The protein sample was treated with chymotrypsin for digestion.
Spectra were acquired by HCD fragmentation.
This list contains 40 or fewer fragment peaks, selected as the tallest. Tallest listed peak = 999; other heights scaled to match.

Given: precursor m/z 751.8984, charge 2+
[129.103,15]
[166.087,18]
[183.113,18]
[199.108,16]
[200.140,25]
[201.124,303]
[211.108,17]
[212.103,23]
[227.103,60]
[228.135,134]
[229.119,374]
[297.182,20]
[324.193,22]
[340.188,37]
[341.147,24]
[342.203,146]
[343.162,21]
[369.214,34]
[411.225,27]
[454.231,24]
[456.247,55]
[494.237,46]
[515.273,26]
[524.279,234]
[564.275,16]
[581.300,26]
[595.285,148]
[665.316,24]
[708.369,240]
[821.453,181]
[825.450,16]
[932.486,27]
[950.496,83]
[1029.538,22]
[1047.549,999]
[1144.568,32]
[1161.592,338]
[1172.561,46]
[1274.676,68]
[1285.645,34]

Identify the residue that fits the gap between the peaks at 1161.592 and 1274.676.
Subtraction gives 113.084, which matches the residue mass of leucine or isoleucine (L/I) (113.084).

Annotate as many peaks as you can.
166.09 y1
494.24 y4
595.29 y5
708.37 y6
821.45 y7
950.50 y8
1047.55 y9
524.28 y9^2+
1161.59 y10
581.30 y10^2+
1274.68 y11
229.12 b2
342.20 b3
456.25 b4
932.49 y8-H2O
1029.54 y9-H2O
515.27 y9-H2O^2+
1144.57 y10-NH3
211.11 b2-H2O
324.19 b3-H2O
665.32 b6-NH3
201.12 a2
199.11 int PE-CO
200.14 int IN-CO
212.10 int NP
227.10 int PE
228.14 int IN
340.19 int PEI
341.15 int NPE
454.23 int INPE

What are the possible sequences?
- DIINPEIITRDGF, secure

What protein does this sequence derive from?
Cholesteryl ester transfer protein (CETP, P11597), residues 459 to 471.

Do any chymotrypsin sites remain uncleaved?
There are none.

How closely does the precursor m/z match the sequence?
Error +3.1 ppm vs. calculated m/z 751.8961.

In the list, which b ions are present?
b2, b3 and b4.